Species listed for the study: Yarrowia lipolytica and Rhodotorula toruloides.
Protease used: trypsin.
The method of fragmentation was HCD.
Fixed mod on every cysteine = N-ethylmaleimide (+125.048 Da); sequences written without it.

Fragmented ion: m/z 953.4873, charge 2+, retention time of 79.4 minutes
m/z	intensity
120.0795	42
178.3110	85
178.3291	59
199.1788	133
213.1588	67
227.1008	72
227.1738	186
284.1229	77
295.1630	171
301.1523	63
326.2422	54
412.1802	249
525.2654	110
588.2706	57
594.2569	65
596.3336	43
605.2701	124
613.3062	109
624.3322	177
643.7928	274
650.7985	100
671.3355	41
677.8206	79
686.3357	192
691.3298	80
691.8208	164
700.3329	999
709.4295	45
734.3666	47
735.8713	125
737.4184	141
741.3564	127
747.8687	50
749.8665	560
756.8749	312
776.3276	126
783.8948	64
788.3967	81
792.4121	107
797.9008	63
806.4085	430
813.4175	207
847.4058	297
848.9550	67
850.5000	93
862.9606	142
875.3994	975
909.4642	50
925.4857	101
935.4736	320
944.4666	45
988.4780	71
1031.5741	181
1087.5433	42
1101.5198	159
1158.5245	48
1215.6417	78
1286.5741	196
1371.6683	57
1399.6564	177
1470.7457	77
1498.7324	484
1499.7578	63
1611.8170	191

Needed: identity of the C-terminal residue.
That is tyrosine (Y).

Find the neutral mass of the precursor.
1904.960 Da, calculated as (m/z − 1.00728) × 2.

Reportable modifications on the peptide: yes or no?
Negative.

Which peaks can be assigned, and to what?
295.16: y2, 1031.57: y9, 605.27: b5, 776.33: b7, 875.40: b8, 1158.52: b11, 1286.57: b12, 643.79: b12²⁺, 1399.66: b13, 700.33: b13²⁺, 1498.73: b14, 749.87: b14²⁺, 1611.82: b15, 806.41: b15²⁺, 862.96: b16²⁺, 1470.75: y14-NH3, 691.33: b13-H2O²⁺, 691.82: b13-NH3²⁺, 741.36: b14-NH3²⁺, 797.90: b15-NH3²⁺, 847.41: a8, 1371.67: a13, 944.47: p-H2O²⁺, 199.18: int(LL-CO), 213.16: int(LV), 227.10: int(PE), 227.17: int(LL), 284.12: int(PEG), 326.24: int(LVL), 412.18: int(PEGQ), 525.27: int(PEGQL), 624.33: int(PEGQLV), 120.08: F immonium

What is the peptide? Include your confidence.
{"FRDADGNVPEGQLVLLY": 0.99}

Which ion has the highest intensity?
m/z 700.3329 is assigned as b13²⁺, that is, the first 13 residues (FRDADGNVPEGQL), charge 2+.